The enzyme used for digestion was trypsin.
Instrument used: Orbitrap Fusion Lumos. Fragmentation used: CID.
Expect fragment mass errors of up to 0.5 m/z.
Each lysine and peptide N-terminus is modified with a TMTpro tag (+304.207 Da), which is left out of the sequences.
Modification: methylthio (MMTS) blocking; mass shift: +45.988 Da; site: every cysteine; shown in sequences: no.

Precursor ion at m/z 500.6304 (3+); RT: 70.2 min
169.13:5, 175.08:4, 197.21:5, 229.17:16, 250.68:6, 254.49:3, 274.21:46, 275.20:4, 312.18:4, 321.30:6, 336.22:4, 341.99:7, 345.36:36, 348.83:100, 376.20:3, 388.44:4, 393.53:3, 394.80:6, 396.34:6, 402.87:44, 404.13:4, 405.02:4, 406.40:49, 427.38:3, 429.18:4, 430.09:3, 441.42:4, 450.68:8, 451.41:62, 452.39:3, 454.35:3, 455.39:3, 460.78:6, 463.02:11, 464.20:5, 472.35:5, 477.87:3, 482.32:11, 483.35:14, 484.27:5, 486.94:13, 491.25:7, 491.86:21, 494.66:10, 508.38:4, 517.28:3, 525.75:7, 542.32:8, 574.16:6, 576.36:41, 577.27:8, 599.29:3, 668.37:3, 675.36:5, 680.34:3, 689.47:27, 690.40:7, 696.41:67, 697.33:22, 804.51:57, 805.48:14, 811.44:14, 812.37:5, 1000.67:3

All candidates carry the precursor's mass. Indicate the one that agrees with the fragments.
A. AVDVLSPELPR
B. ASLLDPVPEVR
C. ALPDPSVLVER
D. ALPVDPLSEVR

Chosen: B (ASLLDPVPEVR).

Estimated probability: 0.99
Ion assignments: y1 (175.08), y4²⁺ (250.68), y2 (274.21), b4²⁺ (345.36), y6²⁺ (348.83), b1 (376.20), b5²⁺ (402.87), y7²⁺ (406.40), b6²⁺ (451.41), y8²⁺ (463.02), y4-H2O (482.32), y4-NH3 (483.35), y4-NH3 13C (484.27), b7-H2O²⁺ (491.86), prec-H2O³⁺ (494.66), b3 (576.36), b3 13C (577.27), y5 (599.29), b4 (689.47), b4 13C (690.40), y6 (696.41), y6 13C (697.33), b5 (804.51), b5 13C (805.48), y7 (811.44), y7 13C (812.37), b7 (1000.67)